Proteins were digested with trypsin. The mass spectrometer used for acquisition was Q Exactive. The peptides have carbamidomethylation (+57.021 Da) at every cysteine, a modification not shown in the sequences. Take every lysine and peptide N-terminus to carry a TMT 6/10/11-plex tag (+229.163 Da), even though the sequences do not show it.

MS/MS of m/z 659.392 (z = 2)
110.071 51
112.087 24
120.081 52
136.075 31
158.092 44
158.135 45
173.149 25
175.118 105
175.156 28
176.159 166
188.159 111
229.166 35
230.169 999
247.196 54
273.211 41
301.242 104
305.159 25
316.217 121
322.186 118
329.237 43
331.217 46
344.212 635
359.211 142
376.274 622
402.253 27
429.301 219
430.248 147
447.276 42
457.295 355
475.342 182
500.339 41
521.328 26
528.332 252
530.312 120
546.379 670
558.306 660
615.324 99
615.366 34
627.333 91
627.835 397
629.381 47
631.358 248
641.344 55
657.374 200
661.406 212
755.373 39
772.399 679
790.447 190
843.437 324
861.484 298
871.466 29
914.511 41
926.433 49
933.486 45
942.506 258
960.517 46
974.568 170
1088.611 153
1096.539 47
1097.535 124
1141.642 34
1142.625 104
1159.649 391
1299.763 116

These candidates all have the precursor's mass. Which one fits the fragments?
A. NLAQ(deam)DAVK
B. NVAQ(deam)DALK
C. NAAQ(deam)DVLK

The answer is A. b and y ions matched in the spectrum: 14 for A, 4 for B and 5 for C.

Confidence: secure, 99%
Peak assignments:
  230.169 whole tag
  316.217 a1
  344.212 b1
  376.274 y1
  429.301 a2
  457.295 b2
  475.342 y2
  500.339 a3
  528.332 b3
  546.379 y3
  629.381 a4
  657.374 b4
  661.406 y4
  755.373 b5-NH3
  772.399 b5
  790.447 y5
  843.437 b6
  861.484 y6
  914.511 a7
  942.506 b7
  974.568 y7